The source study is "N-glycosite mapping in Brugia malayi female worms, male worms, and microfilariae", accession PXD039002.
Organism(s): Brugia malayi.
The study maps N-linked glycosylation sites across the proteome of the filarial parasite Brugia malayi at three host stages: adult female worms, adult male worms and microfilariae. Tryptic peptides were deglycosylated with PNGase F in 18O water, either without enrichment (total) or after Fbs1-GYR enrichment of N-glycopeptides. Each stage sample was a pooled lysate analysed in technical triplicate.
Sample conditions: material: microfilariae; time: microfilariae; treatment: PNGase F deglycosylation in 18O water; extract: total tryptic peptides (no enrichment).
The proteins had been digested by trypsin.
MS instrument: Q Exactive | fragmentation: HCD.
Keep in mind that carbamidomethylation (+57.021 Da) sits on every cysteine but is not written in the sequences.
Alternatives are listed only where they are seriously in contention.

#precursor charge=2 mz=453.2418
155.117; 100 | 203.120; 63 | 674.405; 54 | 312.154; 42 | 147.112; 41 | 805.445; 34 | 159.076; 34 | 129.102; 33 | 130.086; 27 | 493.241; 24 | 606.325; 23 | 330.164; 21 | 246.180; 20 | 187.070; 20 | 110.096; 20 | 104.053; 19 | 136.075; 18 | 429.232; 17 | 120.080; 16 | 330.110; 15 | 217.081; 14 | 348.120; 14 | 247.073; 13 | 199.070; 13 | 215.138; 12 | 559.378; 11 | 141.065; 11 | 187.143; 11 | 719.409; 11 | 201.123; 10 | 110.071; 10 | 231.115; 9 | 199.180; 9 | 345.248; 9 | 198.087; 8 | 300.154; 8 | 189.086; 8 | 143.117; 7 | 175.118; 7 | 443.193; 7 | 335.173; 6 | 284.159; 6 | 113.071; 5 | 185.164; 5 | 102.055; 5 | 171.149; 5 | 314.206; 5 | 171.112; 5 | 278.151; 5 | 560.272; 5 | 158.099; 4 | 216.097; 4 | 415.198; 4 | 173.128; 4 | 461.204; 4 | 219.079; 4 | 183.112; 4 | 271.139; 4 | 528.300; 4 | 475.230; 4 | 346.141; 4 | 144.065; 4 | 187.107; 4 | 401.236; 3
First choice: DALLGTGMK
Confidence: 0.99
Alternative assignments: -
PTMs: none | Molecular formula: C38H68N10O13S | Calculated monoisotopic mass: 904.4688 Da | Error: +0.3 ppm | Intensity explained: 28% | Backbone bonds with an ion: 6 of 8 | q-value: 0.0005 | Measured neutral mass: 904.469 Da | Order taken from the database: D1-A2, G5-T6
Identified fragments:
| m/z | ion |
|---|---|
| 104.05 | immonium M |
| 129.10 | y_1-H2O |
| 130.09 | y_1-NH3 |
| 147.11 | y_1 |
| 159.08 | a_2 |
| 187.07 | b_2 |
| 198.09 | internal GTG-H2O |
| 216.10 | internal GTG |
| 278.15 | y_2 |
| 300.15 | b_3 |
| 335.17 | y_3 |
| 475.23 | y_5-H2O |
| 493.24 | y_5 |
| 606.33 | y_6 |
| 719.41 | y_7 |
Another precursor seems to contribute: VMDTLVVK, charge 2, m/z 452.76; its peaks: b_2 231.12, y_2 246.18, y_3 345.25, b_3 346.14, y_5 559.38, b_5 560.27, y_6 674.41, y_7 805.45